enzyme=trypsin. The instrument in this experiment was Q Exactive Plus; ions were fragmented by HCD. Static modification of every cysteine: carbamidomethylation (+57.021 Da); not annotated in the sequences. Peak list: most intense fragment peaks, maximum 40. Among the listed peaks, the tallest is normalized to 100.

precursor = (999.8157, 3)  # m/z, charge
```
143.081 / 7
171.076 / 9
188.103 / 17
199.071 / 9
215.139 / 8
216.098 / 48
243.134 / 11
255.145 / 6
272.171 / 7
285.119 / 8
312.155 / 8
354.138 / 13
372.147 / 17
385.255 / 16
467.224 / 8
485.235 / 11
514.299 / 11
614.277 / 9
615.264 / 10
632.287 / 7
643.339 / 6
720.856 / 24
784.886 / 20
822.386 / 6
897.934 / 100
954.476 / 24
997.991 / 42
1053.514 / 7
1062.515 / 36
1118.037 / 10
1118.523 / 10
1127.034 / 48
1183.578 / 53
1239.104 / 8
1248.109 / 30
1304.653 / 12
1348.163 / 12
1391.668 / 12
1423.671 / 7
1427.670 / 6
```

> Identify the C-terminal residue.
Residue: arginine (R).

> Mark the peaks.
y2 +PR at 272.171 | y3 +L at 385.255 | y4 +E at 514.299 | y5 +E at 643.339 | y12^2+ at 720.856 | y13^2+ +Q at 784.886 | y15^2+ +PE at 897.934 | y16^2+ +L at 954.476 | y17^2+ +S at 997.991 | y18^2+ +E at 1062.515 | y19^2+ +E at 1127.034 | y20^2+ +L at 1183.578 | y23^2+ +SLE at 1348.163 | y24^2+ +S at 1391.668 | b2 +NT at 216.098 | b6 at 632.287 | y2-NH3 at 255.145 | y12-NH3 at 1423.671 | y18-H2O^2+ at 1053.514 | y19-H2O^2+ at 1118.037 | y19-NH3^2+ at 1118.523 | b2-NH3 at 199.071 | b3-H2O at 285.119 | b4-H2O at 372.147 | b5-H2O at 485.235 | b6-H2O at 614.277 | b6-NH3 at 615.264 | a2 at 188.103 | LE-CO internal at 215.139 | LE internal at 243.134

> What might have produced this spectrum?
* NTSSLELEESLPEQPETGRQEEELPR, 99%